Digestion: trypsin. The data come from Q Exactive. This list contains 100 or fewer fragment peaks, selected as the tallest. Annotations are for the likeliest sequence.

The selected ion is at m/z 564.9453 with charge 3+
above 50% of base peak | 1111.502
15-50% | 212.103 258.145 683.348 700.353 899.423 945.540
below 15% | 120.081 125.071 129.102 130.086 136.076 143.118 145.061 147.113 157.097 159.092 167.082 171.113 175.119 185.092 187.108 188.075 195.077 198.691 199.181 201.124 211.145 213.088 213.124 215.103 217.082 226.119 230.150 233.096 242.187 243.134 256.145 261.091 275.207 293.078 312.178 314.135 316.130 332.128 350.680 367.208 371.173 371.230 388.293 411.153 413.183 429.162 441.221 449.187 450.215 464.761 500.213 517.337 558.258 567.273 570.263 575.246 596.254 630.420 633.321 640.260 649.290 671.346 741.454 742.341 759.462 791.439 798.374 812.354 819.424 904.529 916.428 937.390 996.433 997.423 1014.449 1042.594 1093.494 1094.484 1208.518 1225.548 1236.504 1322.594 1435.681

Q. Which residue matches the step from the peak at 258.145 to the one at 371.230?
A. The difference is 113.085, which corresponds to leucine or isoleucine (L/I), residue mass 113.084.

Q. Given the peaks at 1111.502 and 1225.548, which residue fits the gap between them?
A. The peaks are 114.046 apart, matching asparagine (N) with residue mass 114.043.

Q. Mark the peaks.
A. 175.12 (y1 +R) | 312.18 (y2 +H) | 441.22 (y3 +E) | 570.26 (y4 +E) | 683.35 (y5 +I) | 798.37 (y6 +D) | 899.42 (y7 +T) | 450.22 (y7^2+) | 1014.45 (y8 +D) | 1111.50 (y9 +P) | 1225.55 (y10 +N) | 1322.59 (y11 +P) | 1435.68 (y12 +L) | 145.06 (b2 +SG) | 258.15 (b3 +I) | 371.23 (b4 +L) | 996.43 (y8-18) | 997.42 (y8-17) | 1093.49 (y9-18) | 1094.48 (y9-17) | 1208.52 (y10-17) | 230.15 (a3) | 143.12 (internal-GI-28) | 171.11 (internal-GI) | 211.15 (internal-LP) | 212.10 (internal-PN) | 213.09 (internal-PD) | 217.08 (internal-DT) | 243.13 (internal-IE) | 314.14 (internal-PDT) | 429.16 (internal-PDTD) | 640.26 (internal-PNPDTD)

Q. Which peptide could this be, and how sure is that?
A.
  SGILPNPDTDIEEHR [99%]
Likely co-fragmented peptide: SPWEIELKK, charge 2, m/z 565.32; its peaks: 147.11 (y1) | 185.09 (b2) | 275.21 (y2) | 371.17 (b3) | 388.29 (y3) | 500.21 (b4) | 517.34 (y4) | 630.42 (y5) | 742.34 (b6) | 759.46 (y6) | 945.54 (y7) | 1042.59 (y8)